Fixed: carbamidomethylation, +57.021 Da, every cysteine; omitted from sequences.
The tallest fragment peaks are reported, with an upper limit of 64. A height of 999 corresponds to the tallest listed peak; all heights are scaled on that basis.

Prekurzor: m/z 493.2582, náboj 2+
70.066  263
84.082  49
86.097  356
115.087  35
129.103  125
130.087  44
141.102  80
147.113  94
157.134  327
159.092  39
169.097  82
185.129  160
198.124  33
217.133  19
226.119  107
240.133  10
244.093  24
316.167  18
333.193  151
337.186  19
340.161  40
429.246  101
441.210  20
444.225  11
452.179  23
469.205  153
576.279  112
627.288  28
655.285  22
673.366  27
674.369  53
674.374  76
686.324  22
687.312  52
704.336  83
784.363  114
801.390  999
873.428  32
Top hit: LAPQNEWK
Confidence in the match: very high
Other possibilities: -
Molecular formula: C45H68N12O13 | Calculated monoisotopic mass: 984.5029 Da | Bonds covered: 5 of 7 | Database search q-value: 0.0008 | Organism: Sordaria macrospora | Residues whose order the peaks leave open: L1-A2, N5-E6
Assigned peaks:
mz,ion
70.07,immonium P
84.08,immonium K-NH3
86.10,immonium L/I
129.10,y(1)-H2O
130.09,y(1)-NH3
141.10,internal AP-CO
147.11,y(1)
157.13,a(2)
159.09,immonium W
169.10,internal AP
185.13,b(2)
198.12,internal PQ-CO
226.12,internal PQ
244.09,internal NE
316.17,y(2)-NH3
333.19,y(2)
340.16,internal PQN
444.23,y(3)-H2O
469.21,internal PQNE
576.28,y(4)
655.29,internal PQNEW
686.32,y(5)-H2O
687.31,y(5)-NH3
704.34,y(5)
784.36,y(6)-NH3
801.39,y(6)

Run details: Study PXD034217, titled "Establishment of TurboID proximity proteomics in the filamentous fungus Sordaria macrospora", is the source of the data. The sample was obtained from Sordaria macrospora. Recorded for this sample: material: mycelium; medium: Sordaria Westergaard's medium with 50 nM biotin and 40 mg/L arginine; time: 4 days growth; treatment: biotin boost 10 µM, 30 min; extract: biotin affinity purification (Strep-Tactin). The digest was prepared with trypsin. Recorded on Q Exactive HF. Note that fragments of known charge are reported as if singly charged.